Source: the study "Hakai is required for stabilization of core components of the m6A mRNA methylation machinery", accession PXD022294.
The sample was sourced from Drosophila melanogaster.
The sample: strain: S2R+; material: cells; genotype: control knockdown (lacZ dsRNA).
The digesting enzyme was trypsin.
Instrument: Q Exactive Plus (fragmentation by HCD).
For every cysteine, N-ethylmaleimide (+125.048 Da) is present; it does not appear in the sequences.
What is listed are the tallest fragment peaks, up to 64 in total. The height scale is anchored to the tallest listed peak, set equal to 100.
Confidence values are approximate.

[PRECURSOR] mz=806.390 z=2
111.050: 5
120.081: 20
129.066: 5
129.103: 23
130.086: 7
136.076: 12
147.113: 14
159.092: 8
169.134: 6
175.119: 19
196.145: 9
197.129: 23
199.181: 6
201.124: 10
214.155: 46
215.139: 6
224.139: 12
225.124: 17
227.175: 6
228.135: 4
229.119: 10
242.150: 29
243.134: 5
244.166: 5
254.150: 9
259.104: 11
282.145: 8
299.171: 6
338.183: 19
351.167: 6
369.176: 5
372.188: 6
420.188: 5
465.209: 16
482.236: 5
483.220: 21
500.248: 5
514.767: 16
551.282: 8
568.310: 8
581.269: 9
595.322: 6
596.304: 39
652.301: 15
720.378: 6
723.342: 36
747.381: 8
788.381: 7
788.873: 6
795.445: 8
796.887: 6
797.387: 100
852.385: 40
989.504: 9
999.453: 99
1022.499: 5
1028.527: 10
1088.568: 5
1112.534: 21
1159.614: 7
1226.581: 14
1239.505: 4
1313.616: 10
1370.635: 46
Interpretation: QLGSNIFEAANEYR
Confidence in the match: confident, 99%
Not ruled out: none
PTMs: none | Elemental formula: C70H106N20O24 | Calculated mass: 1610.7689 Da | Explained intensity: 70% | Bond coverage: 11 of 13 | Organism: Drosophila melanogaster
Identified fragments:
* 175.119 = y1
* 338.183 = y2
* 581.269 = y4
* 652.301 = y5
* 723.342 = y6
* 852.385 = y7
* 999.453 = y8
* 1112.534 = y9
* 1226.581 = y10
* 1313.616 = y11
* 1370.635 = y12
* 242.150 = b2
* 299.171 = b3
* 500.248 = b5
* 224.139 = b2-H2O
* 225.124 = b2-NH3
* 282.145 = b3-NH3
* 369.176 = b4-NH3
* 482.236 = b5-H2O
* 483.220 = b5-NH3
* 595.322 = b6-H2O
* 596.304 = b6-NH3
* 214.155 = a2
* 797.387 = precursor-H2O^2
* 228.135 = int NI
* 259.104 = int GSN
* 372.188 = int LGSN
* 120.081 = Imm-F
* 136.076 = Imm-Y